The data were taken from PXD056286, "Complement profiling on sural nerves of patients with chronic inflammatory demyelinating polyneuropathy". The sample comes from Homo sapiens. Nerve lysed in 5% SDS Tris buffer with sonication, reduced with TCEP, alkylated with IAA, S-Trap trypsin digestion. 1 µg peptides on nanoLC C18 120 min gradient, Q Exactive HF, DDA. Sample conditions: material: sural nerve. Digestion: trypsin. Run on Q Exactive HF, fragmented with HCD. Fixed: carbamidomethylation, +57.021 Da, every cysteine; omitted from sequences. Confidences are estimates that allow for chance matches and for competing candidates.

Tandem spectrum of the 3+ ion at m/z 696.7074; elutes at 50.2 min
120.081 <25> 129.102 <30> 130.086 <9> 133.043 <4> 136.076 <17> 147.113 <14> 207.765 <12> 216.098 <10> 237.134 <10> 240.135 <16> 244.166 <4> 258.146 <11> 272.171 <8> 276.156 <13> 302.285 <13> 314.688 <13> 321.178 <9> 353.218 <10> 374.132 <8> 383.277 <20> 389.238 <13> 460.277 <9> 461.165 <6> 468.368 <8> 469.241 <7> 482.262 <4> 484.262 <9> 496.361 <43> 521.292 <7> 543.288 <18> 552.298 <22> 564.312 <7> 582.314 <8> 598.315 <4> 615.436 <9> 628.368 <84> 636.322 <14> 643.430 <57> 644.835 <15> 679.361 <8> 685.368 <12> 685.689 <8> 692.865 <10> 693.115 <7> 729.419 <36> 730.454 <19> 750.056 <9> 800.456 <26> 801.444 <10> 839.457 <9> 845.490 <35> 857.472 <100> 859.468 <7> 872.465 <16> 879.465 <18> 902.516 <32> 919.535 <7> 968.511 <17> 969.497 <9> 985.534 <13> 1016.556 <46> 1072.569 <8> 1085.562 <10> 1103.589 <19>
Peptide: RLLLFSDGNSQGATPAAIEK - confident, 99%
PTMs: none | Matched intensity: 77% | Bonds covered: 16 of 19
Ion assignments:
120.081 <25>[immonium F] 129.102 <30>[y1-H2O+] 130.086 <9>[y1-NH3+] 133.043 <4>[?] 136.076 <17>[?] 147.113 <14>[y1+] 207.765 <12>[?] 216.098 <10>[int SQ] 237.134 <10>[?] 240.135 <16>[int PAA] 244.166 <4>[?] 258.146 <11>[y2-H2O+] 272.171 <8>[?] 276.156 <13>[y2+] 302.285 <13>[?] 314.688 <13>[y6++] 321.178 <9>[?] 353.218 <10>[int PAAI] 374.132 <8>[int SDGN] 383.277 <20>[b3+] 389.238 <13>[y3+] 460.277 <9>[y4+] 461.165 <6>[?] 468.368 <8>[a4+] 469.241 <7>[?] 482.262 <4>[int PAAIE] 484.262 <9>[y10-H2O++] 496.361 <43>[b4+] 521.292 <7>[?] 543.288 <18>[b10-H2O++] 552.298 <22>[b10++] 564.312 <7>[?] 582.314 <8>[?] 598.315 <4>[?] 615.436 <9>[a5+] 628.368 <84>[y6+] 636.322 <14>[b12-NH3++] 643.430 <57>[b5+] 644.835 <15>[b12++] 679.361 <8>[?] 685.368 <12>[?] 685.689 <8>[?] 692.865 <10>[?] 693.115 <7>[?] 729.419 <36>[y7+] 730.454 <19>[b6+] 750.056 <9>[?] 800.456 <26>[y8+] 801.444 <10>[?] 839.457 <9>[y9-H2O+] 845.490 <35>[b7+] 857.472 <100>[y9+] 859.468 <7>[?] 872.465 <16>[?] 879.465 <18>[?] 902.516 <32>[b8+] 919.535 <7>[?] 968.511 <17>[y10-NH3+] 969.497 <9>[?] 985.534 <13>[y10+] 1016.556 <46>[b9+] 1072.569 <8>[y11+] 1085.562 <10>[?] 1103.589 <19>[b10+]